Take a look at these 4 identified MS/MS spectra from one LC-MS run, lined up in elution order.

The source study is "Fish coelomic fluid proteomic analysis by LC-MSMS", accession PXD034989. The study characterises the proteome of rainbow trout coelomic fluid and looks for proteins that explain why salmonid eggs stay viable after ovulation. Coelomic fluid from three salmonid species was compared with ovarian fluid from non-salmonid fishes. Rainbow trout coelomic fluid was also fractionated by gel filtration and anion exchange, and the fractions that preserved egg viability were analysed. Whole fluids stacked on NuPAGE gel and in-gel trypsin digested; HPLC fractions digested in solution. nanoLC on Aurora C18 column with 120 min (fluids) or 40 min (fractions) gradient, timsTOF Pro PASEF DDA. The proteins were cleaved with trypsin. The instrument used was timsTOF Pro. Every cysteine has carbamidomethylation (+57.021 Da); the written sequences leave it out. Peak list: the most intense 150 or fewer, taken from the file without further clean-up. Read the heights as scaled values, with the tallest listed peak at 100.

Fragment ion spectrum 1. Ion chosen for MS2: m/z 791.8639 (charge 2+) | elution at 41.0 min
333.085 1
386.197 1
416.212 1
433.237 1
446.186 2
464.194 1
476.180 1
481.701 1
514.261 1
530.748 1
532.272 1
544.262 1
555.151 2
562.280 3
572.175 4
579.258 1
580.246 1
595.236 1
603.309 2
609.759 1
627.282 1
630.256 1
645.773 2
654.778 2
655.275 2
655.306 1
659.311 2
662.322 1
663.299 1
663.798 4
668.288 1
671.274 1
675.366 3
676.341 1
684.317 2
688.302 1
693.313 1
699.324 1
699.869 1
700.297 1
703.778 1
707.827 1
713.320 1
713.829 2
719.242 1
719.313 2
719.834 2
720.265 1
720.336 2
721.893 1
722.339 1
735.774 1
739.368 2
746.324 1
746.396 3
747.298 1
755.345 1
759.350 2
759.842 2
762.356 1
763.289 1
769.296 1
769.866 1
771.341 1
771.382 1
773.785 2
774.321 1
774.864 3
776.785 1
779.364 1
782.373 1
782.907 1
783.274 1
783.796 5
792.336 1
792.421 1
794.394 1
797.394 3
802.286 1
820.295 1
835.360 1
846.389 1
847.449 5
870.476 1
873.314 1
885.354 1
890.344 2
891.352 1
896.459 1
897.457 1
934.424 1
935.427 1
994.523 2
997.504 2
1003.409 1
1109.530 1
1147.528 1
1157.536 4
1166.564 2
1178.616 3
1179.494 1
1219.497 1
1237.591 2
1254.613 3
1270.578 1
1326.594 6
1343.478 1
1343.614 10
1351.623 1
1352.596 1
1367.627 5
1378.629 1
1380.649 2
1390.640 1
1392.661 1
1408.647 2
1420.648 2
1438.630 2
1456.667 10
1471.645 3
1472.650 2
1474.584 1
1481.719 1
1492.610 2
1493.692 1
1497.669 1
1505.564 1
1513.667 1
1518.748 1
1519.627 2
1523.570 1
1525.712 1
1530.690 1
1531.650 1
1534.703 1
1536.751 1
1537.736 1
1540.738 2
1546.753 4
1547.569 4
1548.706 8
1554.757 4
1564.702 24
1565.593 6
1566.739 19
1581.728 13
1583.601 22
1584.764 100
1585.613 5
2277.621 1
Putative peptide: QQCGDFTALEQASK, probability 90%
Mods: only the fixed ones; Molecular formula: C65H103N19O25S; Matched intensity: 11%; Measured neutral mass: 1581.713 Da; Residues the ladder does not order: Q11-K14
Peaks accounted for: 433.237 y(4), 562.280 y(5), 675.366 y(6), 746.396 y(7), 847.449 y(8), 994.523 y(9), 1109.530 y(10), 1166.564 y(11), 1326.594 y(12), 663.798 y(12)²⁺, 416.212 y(4)-NH3, 544.262 y(5)-H2O, 655.275 y(12)-NH3²⁺, 719.313 y(13)-NH3²⁺, 572.175 b(5)-NH3, 719.242 b(6)-NH3, 820.295 b(7)-NH3, 890.344 b(8)-H2O, 1003.409 b(9)-H2O, 891.352 b(8)-H2O+i

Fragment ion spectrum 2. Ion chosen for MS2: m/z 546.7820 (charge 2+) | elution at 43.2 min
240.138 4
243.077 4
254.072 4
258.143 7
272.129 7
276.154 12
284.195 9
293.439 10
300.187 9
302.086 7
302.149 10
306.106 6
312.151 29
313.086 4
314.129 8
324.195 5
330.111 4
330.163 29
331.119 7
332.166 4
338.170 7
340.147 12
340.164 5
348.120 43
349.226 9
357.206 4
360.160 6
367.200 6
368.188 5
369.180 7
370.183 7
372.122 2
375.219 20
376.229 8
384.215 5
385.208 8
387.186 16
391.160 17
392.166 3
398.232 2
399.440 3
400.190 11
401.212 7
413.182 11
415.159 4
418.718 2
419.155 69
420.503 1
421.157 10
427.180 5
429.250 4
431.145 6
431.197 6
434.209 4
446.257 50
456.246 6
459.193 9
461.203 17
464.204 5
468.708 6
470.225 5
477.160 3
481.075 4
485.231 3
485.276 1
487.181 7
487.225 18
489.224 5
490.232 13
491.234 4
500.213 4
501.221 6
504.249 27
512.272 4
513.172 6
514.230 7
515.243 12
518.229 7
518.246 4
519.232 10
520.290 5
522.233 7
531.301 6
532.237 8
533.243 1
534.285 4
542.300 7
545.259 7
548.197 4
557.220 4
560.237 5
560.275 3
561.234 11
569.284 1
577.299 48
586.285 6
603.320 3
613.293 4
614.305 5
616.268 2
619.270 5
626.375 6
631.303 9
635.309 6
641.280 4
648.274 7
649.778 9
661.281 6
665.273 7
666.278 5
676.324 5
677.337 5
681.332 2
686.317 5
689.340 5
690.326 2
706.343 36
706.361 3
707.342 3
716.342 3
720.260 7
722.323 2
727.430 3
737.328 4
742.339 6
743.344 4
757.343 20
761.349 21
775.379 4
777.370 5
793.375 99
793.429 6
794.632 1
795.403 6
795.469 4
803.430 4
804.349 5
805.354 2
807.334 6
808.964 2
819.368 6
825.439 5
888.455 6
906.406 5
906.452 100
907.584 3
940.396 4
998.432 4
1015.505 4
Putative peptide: SVLSEMAVEK, probability 99%
Mods: none; Molecular formula: C46H81N11O17S; Matched intensity: 43%; Measured neutral mass: 1091.549 Da; Residues the ladder does not order: S1-V2, E9-K10
Peaks accounted for: 276.154 y(2), 375.219 y(3), 446.257 y(4), 577.299 y(5), 706.343 y(6), 793.375 y(7), 906.452 y(8), 300.187 b(3), 258.143 y(2)-H2O, 357.206 y(3)-H2O, 560.275 y(5)-NH3, 888.455 y(8)-H2O, 302.149 internal MAV, 312.151 internal LSE-H2O, 330.111 internal SEM-H2O, 330.163 internal LSE, 348.120 internal SEM, 419.155 internal SEMA, 461.203 internal LSEM, 707.342 y(6)+i

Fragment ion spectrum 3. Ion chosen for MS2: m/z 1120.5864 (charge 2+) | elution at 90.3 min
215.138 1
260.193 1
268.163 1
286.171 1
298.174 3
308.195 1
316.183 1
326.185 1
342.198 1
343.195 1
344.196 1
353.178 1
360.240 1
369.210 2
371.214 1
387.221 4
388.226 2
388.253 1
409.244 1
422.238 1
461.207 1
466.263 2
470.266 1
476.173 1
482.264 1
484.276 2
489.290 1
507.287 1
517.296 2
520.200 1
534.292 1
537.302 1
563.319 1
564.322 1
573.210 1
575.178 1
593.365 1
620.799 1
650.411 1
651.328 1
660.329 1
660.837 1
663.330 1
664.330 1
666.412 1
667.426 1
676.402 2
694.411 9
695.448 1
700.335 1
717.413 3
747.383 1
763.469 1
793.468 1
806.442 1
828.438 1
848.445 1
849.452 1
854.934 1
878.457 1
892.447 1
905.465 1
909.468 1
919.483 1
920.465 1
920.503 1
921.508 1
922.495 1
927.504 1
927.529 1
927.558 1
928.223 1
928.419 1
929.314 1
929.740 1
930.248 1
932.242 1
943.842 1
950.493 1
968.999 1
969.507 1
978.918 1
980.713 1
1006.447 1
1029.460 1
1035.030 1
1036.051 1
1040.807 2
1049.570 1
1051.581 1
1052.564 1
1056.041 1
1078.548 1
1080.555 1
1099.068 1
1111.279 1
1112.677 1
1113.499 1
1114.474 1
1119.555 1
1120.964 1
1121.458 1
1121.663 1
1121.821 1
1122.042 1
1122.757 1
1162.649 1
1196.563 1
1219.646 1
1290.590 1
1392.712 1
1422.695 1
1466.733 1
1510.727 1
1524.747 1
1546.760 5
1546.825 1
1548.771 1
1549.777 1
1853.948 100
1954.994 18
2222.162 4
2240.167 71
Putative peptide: ATITPPLPEEIETMTVEQLK, probability 90%
Mods: none; Molecular formula: C99H166N22O34S; Matched intensity: 84%; Measured neutral mass: 2239.158 Da; Residues the ladder does not order: A1-I3, P6-L7, P8-E9, E10-I11, E12-T13, T15-V16, L19-K20
Peaks accounted for: 260.193 y(2), 388.253 y(3), 517.296 y(4), 717.413 y(6), 848.445 y(7), 1078.548 y(9), 1546.760 y(13), 1853.948 y(16), 1954.994 y(17), 286.171 b(3), 387.221 b(4), 484.276 b(5), 694.411 b(7), 920.503 b(9), 1392.712 b(13), 968.999 y(17)-H2O²⁺, 268.163 b(3)-H2O, 369.210 b(4)-H2O, 466.263 b(5)-H2O, 563.319 b(6)-H2O, 676.402 b(7)-H2O, 666.412 a(7), 2240.167 prec, 215.138 internal TI, 298.174 internal TIT-H2O, 308.195 internal PPL, 316.183 internal TIT, 409.244 internal ITPP, 461.207 internal MTVE, 534.292 internal PPLPE, 663.330 internal PPLPEE, 849.452 y(7)+i, 969.507 y(17)-H2O²⁺+i

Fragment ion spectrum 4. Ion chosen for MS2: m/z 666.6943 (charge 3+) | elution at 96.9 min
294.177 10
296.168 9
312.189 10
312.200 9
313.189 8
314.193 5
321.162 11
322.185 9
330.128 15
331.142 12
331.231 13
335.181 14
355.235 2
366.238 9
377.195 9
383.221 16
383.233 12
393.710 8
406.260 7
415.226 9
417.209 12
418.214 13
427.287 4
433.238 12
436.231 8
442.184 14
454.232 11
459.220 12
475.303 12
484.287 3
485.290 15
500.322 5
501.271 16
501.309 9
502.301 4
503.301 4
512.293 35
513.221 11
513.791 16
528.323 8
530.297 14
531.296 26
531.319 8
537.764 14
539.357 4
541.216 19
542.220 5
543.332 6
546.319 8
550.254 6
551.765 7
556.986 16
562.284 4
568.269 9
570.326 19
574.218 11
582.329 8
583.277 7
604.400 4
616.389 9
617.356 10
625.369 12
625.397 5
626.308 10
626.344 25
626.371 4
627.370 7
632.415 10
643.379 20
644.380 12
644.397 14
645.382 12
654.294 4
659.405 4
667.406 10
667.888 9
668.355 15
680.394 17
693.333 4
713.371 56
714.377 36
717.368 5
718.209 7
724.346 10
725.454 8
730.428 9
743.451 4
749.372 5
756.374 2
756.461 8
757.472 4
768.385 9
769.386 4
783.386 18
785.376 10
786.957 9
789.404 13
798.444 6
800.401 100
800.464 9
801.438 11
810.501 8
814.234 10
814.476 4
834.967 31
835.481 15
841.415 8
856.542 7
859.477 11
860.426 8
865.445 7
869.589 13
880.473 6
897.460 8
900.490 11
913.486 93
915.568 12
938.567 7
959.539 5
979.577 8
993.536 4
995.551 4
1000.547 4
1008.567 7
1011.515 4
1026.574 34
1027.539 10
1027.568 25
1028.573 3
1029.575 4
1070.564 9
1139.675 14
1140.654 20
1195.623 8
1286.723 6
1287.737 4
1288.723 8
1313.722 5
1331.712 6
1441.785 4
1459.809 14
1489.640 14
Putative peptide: DDVPLTAFILISMNHALK, probability 90%
Mods: none; Molecular formula: C91H148N22O26S; Matched intensity: 37%; Measured neutral mass: 1997.061 Da; Residues the ladder does not order: D1-V3, P4-A7, N14-H15, A16-K18
Peaks accounted for: 331.231 y(3), 582.329 y(5), 713.371 y(6), 800.401 y(7), 913.486 y(8), 1026.574 y(9), 513.791 y(9)²⁺, 1139.675 y(10), 570.326 y(10)²⁺, 1286.723 y(11), 834.967 y(15)²⁺, 556.986 y(15)³⁺, 330.128 b(3), 783.386 y(7)-NH3, 1008.567 y(9)-H2O, 1441.785 y(13)-NH3, 841.415 b(8)-H2O, 294.177 internal PLT-H2O, 312.189 internal PLT, 322.185 internal HAL, 427.287 internal ILIS, 433.238 internal LTAF, 530.297 internal PLTAF, 643.379 internal PLTAFI, 644.380 internal PLTAFI+i, 714.377 y(6)+i, 1027.568 y(9)+i, 1028.573 y(9)+2i, 1029.575 y(9)+3i, 1287.737 y(11)+i